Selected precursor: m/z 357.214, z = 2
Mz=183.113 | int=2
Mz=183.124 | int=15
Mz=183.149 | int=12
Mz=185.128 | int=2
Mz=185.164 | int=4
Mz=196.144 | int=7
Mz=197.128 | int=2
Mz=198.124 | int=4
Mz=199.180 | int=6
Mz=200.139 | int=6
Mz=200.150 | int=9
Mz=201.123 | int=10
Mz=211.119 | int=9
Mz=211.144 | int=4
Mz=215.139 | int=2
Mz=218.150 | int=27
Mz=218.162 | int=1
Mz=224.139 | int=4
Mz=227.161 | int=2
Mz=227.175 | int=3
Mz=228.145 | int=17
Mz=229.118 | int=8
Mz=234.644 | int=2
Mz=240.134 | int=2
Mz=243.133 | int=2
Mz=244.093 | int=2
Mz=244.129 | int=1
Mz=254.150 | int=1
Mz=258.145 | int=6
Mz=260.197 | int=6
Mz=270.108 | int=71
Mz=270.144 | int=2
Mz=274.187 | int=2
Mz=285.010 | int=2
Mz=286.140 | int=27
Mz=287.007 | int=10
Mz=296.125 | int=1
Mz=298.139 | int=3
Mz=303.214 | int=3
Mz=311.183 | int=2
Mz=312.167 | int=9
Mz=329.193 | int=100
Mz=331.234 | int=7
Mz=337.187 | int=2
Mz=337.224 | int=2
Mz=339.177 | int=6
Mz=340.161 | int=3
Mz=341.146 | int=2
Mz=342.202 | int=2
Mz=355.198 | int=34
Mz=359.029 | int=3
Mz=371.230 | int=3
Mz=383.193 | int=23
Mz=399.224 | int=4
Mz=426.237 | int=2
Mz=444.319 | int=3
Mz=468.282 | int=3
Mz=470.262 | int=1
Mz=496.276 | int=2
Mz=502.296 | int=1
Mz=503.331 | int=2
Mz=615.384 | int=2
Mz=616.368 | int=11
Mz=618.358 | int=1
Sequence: PGDIIAK
Estimated probability: 0.85
Formula: C32H56N8O10
Calculated monoisotopic mass: 712.4119 Da
Matched intensity: 44%
Bond coverage: 4 of 6
Source protein: DNA-directed RNA polymerase subunit beta' (rpoC, Q8KG14)
Protein positions: 1174-1180
Protein's organism: Chlorobaculum tepidum
Specificity: one end was not made by the enzyme
Stretches of unproven order: G2-D3, A6-K7
Assignments: 218.150 y2; 331.234 y3; 444.319 y4; 616.368 y6; 270.108 b3; 383.193 b4; 496.276 b5; 200.139 y2-H2O; 201.123 y2-NH3; 355.198 a4; 468.282 a5; 286.140 internal GDI; 342.202 internal DII; 399.224 internal GDII

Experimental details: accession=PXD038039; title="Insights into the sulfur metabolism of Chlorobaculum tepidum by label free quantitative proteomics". The sample was sourced from Chlorobaculum tepidum TLS. Conditions of this sample: material: whole cell lysate; time: 20 hours post incubation. Digest: trypsin. These are HCD spectra.